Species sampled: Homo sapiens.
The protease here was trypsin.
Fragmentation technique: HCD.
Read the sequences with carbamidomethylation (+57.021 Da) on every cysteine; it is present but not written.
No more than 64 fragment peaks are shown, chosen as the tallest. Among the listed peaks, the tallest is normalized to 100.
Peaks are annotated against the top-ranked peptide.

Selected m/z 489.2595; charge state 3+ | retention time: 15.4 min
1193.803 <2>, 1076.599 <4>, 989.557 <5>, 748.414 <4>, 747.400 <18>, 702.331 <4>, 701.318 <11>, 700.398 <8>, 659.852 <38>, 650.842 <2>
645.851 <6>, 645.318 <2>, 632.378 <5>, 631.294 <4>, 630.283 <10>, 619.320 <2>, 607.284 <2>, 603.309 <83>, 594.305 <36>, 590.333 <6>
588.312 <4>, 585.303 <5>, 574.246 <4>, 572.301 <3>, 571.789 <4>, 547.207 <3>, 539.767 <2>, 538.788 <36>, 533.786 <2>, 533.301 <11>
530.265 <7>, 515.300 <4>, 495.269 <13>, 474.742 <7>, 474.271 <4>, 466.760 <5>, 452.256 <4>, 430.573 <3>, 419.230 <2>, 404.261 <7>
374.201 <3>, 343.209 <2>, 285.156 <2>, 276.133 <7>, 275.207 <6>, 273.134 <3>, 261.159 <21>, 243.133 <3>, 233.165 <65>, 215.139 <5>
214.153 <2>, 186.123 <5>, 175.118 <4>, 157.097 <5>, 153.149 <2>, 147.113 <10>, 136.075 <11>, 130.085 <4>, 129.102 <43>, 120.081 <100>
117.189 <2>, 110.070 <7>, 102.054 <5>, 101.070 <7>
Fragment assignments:
mz,ion
102.05,imm(E)
120.08,imm(F)
129.10,y1-H2O
130.09,y1-NH3
147.11,y1
186.12,internal GK
215.14,internal LE-CO
233.17,a2
243.13,internal LE
261.16,b2
374.20,y6²⁺
404.26,y3
466.76,y8²⁺
495.27,y9²⁺
515.30,y4-H2O
533.30,y4
538.79,y10²⁺
594.31,y11-H2O²⁺
603.31,y11²⁺
632.38,y5
650.84,y12-H2O²⁺
659.85,y12²⁺
747.40,y6
Best hit: FLESGGKDVETRK
Confidence: high, 99%
Other candidates: none close
Theoretical neutral mass: 1464.7573 Da
Error: -0.4 ppm
Intensity explained: 74%
Order taken from the database: G6-K7, T11-R12